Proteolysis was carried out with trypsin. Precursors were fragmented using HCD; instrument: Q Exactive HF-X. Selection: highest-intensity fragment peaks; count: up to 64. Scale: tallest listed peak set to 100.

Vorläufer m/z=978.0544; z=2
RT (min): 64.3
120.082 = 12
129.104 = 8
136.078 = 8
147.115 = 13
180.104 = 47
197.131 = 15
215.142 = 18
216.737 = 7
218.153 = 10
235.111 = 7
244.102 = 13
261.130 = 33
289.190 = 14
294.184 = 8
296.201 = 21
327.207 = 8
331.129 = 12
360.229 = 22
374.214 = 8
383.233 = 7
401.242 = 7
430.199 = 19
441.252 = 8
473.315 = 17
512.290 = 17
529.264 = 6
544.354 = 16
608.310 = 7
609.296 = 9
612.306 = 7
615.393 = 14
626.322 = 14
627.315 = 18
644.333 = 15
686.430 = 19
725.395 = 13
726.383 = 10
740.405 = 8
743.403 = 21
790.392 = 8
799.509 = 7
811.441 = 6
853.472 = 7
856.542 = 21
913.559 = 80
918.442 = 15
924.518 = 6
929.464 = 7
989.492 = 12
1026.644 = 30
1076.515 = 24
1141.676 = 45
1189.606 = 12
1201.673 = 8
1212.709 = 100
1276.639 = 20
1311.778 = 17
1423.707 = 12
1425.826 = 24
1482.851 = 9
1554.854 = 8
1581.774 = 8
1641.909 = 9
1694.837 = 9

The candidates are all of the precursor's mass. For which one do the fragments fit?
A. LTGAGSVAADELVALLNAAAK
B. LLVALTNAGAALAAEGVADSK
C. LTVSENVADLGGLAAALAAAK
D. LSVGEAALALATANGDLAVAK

C = LTVSENVADLGGLAAALAAAK. The counts of b and y ions that match are 5 for A, 1 for B, 23 for C and 2 for D.

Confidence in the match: very high, 99%
Ions assigned:
147.115  y1
218.153  y2
289.190  y3
360.229  y4
473.315  y5
544.354  y6
615.393  y7
686.430  y8
799.509  y9
856.542  y10
913.559  y11
1026.644  y12
1141.676  y13
1212.709  y14
1311.778  y15
1425.826  y16
1554.854  y17
1641.909  y18
215.142  b2
401.242  b4
644.333  b6
743.403  b7
929.464  b9
129.104  y1-H2O
197.131  b2-H2O
296.201  b3-H2O
383.233  b4-H2O
626.322  b6-H2O
627.315  b6-NH3
725.395  b7-H2O
726.383  b7-NH3
327.207  int(LAAA)
331.129  int(SEN)
430.199  int(VSEN)
Probably co-isolated: IM[+15.9949]LGTFSLSAGAYDAFFK (2+, m/z 978.00): b2 261.130, y2 294.184, b3 374.214, y3 441.252, y4 512.290, y6 790.392, y8 918.442, y9 989.492, y10 1076.515, y11 1189.606, y12 1276.639, y13 1423.707, y15 1581.774